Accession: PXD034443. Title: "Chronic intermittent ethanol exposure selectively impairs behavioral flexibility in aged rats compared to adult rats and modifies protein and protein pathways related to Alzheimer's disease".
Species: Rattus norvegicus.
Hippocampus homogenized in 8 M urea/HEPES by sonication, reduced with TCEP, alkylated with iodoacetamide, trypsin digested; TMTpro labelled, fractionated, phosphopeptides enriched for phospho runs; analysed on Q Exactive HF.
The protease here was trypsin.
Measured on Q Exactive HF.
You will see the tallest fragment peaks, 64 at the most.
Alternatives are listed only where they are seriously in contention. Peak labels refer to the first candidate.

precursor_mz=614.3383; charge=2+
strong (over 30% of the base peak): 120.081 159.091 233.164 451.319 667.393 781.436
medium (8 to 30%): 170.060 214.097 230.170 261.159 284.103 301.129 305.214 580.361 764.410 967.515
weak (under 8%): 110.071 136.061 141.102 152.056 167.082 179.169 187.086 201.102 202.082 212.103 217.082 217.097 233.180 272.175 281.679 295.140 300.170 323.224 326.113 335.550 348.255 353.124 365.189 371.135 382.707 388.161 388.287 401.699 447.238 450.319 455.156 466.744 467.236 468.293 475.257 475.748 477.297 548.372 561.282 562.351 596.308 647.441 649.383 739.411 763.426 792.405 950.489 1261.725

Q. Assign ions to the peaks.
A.
159.091: imm(W)
667.393: y3
451.319: y1
233.164: a2
781.436: y4
120.081: imm(F)
580.361: y2
967.515: y5
764.410: y4-NH3
305.214: intact tag
301.129: internal WN
261.159: b2
562.351: y2-H2O
950.489: y5-NH3
649.383: y3-H2O
763.426: y4-H2O
300.170: internal IW
272.175: internal IW-CO
388.161: internal WNS
447.238: b3
475.748: y5-NH3^2
217.082: internal SE
561.282: b4
382.707: y4-NH3^2
475.257: y5-H2O^2
202.082: internal NS

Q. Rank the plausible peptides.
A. FIWNSEK[TMTpro]
Conf.: secure
Also possible: none